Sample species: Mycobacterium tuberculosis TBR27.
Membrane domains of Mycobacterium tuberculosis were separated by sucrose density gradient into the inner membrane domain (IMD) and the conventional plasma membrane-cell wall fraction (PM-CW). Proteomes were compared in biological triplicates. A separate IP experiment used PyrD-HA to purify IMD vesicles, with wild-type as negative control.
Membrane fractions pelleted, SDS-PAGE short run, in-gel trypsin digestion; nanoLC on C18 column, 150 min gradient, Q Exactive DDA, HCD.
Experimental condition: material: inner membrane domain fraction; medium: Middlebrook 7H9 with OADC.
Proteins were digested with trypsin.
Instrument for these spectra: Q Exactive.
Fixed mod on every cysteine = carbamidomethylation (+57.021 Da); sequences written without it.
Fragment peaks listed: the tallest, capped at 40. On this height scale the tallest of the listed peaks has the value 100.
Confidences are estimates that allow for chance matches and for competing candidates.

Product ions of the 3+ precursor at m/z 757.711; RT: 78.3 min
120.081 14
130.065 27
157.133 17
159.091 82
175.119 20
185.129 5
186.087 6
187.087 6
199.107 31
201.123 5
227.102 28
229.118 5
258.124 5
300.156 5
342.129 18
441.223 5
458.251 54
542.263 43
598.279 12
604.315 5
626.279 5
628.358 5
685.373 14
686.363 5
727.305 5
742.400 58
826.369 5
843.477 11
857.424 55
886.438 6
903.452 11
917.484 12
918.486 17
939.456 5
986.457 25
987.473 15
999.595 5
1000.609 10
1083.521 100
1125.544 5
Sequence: LTNQFVEAWVPEDGGGIPWR
Reliability: 0.99
Modified residues: none; Calculated mass: 2270.1120 Da; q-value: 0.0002; Order not fixed by the main ion series: L1-F5, V6-A8, W9-V10, G16-I17, P18-W19
Annotation:
120.081 14 immonium F
130.065 27 none
157.133 17 none
159.091 82 immonium W
175.119 20 y1
185.129 5 none
186.087 6 none
187.087 6 none
199.107 31 internal-PE-CO
201.123 5 internal-VE-CO
227.102 28 internal-PE
229.118 5 internal-VE
258.124 5 internal-AW
300.156 5 internal-VEA
342.129 18 internal-PED
441.223 5 y3-NH3
458.251 54 y3
542.263 43 y10^2
598.279 12 none
604.315 5 b5
626.279 5 none
628.358 5 y5
685.373 14 y6
686.363 5 none
727.305 5 none
742.400 58 y7
826.369 5 none
843.477 11 none
857.424 55 y8
886.438 6 b8-NH3
903.452 11 b8
917.484 12 none
918.486 17 none
939.456 5 none
986.457 25 y9
987.473 15 y9 iso1
999.595 5 none
1000.609 10 none
1083.521 100 y10
1125.544 5 none